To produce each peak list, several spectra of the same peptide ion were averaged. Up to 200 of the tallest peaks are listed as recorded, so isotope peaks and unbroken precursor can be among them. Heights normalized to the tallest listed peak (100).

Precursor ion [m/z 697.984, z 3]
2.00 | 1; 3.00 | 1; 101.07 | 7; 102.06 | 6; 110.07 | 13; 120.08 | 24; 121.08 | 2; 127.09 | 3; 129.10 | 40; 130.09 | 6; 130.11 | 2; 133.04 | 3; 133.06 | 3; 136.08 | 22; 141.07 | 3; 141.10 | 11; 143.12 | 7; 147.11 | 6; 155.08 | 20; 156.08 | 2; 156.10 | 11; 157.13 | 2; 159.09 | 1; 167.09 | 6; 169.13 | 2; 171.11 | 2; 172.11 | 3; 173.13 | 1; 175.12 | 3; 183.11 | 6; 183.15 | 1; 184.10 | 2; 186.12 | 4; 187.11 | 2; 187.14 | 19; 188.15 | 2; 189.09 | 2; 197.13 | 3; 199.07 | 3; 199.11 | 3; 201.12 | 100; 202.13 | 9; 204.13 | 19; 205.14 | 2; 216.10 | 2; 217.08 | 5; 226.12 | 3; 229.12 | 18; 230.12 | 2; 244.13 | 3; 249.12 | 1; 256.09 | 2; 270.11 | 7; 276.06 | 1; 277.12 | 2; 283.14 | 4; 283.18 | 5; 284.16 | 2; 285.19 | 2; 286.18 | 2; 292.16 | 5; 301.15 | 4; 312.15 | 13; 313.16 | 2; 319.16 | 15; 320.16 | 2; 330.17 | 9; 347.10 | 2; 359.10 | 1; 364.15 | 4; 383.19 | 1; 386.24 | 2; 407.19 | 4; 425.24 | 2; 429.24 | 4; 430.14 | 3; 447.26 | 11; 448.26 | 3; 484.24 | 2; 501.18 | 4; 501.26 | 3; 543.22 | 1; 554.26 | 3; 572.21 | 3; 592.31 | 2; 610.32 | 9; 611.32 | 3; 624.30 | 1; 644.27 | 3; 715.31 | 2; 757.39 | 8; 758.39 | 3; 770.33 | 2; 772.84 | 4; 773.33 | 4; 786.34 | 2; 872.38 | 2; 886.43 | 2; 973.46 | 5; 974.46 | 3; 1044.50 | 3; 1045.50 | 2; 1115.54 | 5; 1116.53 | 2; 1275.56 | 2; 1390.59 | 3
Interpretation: DITLAM[Carbamidomethyl]DC[Carbamidomethyl]AASEFYKDGK (prob. 98%)
Mods: carbamidomethylation on M6 and carbamidomethylation on C8; Formula: C89H138N22O32S2; Calculated monoisotopic mass: 2090.9289 Da; Bonds covered: 14 of 17; Protein match: Enolase (eno, P0A6P9); Species: Escherichia coli
Ion assignments:
ion	m/z
imm. E	102.06
imm. F	120.08
imm. F iso1	121.08
y1-H2O	129.10
y1-NH3	130.09
y1-H2O iso1	130.11
imm. C(cam)	133.04
imm. Y	136.08
y1	147.11
y2-H2O	186.12
y2-NH3	187.11
internal-SE-CO	189.09
internal-SE-H2O	199.07
a2	201.12
a2 iso1	202.13
y2	204.13
y2 iso1	205.14
internal-SE	217.08
b2	229.12
b2 iso1	230.12
internal-KD	244.13
internal-EF-CO	249.12
internal-DC[Carbamidomethyl]	276.06
internal-EF	277.12
internal-TLA	286.18
internal-YK	292.16
y3-H2O	301.15
b3-H2O	312.15
b3-H2O iso1	313.16
y3	319.16
y3 iso1	320.16
b3	330.17
internal-DC[Carbamidomethyl]A	347.10
internal-SEF	364.15
internal-YKD	407.19
b4-H2O	425.24
y4-H2O	429.24
y4	447.26
y4 iso1	448.26
internal-FYKD	554.26
y5-H2O	592.31
y5	610.32
y5 iso1	611.32
y6	757.39
y6 iso1	758.39
y7	886.43
y8	973.46
y8 iso1	974.46
y9	1044.50
y9 iso1	1045.50
y10	1115.54
y10 iso1	1116.53
y11	1275.56
y12	1390.59

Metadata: This one is from Escherichia coli. Frag. method: HCD.